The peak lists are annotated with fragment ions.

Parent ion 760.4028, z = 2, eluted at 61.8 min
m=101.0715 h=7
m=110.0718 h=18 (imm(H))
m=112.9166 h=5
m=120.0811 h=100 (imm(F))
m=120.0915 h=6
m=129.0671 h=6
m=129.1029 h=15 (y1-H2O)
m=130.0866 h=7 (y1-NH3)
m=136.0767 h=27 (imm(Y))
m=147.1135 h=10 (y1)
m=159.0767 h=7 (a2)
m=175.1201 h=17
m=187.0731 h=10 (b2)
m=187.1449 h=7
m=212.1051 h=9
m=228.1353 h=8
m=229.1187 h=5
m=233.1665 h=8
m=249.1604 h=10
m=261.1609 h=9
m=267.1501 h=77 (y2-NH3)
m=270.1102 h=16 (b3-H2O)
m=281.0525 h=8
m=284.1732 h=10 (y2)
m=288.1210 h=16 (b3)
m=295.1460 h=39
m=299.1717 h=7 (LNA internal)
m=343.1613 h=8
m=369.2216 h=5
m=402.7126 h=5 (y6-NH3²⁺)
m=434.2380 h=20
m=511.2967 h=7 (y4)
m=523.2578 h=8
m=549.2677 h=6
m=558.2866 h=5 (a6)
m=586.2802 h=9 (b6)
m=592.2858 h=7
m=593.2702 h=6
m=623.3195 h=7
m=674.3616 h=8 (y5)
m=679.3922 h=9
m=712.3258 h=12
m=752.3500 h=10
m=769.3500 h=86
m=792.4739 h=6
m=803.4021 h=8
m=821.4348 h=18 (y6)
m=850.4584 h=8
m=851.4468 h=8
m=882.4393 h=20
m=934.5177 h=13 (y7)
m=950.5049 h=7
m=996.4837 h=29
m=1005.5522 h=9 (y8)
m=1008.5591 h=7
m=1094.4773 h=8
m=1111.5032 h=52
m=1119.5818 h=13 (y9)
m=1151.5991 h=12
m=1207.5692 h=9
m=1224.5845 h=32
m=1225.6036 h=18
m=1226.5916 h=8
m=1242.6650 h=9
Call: DATLNALFYNIHK
Estimated confidence: 99%
Elemental formula: C70H106N18O20
Calculated mass: 1518.7831 Da
Mass error: +5.2 ppm
Share of listed intensity explained: 42%
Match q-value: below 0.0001
Species: Saccharomyces cerevisiae
Neutral mass: 1518.791 Da

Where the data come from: The material is from Saccharomyces cerevisiae. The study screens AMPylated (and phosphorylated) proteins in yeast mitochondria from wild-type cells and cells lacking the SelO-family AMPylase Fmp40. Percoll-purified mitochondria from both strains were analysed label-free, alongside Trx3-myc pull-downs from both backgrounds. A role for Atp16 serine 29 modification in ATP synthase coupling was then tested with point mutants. For digestion, trypsin was used. Fragmentation was carried out by HCD.